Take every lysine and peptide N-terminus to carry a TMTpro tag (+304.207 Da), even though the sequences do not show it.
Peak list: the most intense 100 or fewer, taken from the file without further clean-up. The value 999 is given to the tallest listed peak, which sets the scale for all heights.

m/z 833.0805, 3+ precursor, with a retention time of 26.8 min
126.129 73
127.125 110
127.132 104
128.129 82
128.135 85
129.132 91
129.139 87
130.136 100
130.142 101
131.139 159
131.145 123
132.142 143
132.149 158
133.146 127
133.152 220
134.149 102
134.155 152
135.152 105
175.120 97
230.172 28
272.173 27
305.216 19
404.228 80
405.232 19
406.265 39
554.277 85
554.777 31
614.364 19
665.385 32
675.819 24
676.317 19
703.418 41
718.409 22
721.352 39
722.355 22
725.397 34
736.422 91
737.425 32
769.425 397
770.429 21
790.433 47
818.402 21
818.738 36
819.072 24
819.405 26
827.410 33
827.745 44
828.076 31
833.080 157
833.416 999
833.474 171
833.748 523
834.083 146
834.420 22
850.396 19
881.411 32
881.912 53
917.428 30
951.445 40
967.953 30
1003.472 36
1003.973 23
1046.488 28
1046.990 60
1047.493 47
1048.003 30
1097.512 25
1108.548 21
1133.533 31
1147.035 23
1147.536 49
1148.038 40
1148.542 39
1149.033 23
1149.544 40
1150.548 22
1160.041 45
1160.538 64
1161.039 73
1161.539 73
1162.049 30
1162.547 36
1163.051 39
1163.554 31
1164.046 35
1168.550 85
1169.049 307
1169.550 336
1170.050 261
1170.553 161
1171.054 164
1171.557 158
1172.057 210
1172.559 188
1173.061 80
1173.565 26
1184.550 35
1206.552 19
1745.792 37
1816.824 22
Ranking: {"TSATAPAGGEQDRTESTETGAR": "99%"}
Intensity explained: 38% | Neutral mass: 2496.220 Da
What each peak is:
133.152	reporter
131.139	reporter
132.149	reporter
833.080	precursor+++
134.155	reporter
132.142	reporter
133.146	reporter
131.145	reporter
127.125	reporter
135.152	reporter
127.132	reporter
134.149	reporter
130.142	reporter
130.136	reporter
175.120	y1
129.132	reporter
736.422	b5
129.139	reporter
128.135	reporter
554.277	y10++
128.129	reporter
404.228	y4
126.129	reporter
1046.990	y21++ M+1
881.912	y17++ M+1
1047.493	y21++ M+2
827.745	precursor-NH3+++ M+1
951.445	y9
721.352	y7
406.265	b1
827.410	precursor-NH3+++
737.425	b5 M+1
881.411	y17++
665.385	b4
828.076	precursor-NH3+++ M+2
554.777	y10++ M+1
1048.003	y21++ M+3
1046.488	y21++
675.819	y12++
718.409	b5-H2O
722.355	y7 M+1
305.216	intact tag
676.317	y12++ M+1
405.232	y4 M+1
850.396	y8

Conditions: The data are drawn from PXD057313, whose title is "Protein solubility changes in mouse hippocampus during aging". The sample was sourced from Mus musculus. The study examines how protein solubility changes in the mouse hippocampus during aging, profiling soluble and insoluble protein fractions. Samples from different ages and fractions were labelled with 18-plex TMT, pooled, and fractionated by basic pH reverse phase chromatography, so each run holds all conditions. The sample: run type: fraction series; material: hippocampus; fraction: 15. The digest was prepared with trypsin. Instrument used: Orbitrap Exploris 480. Fragmentation used: HCD.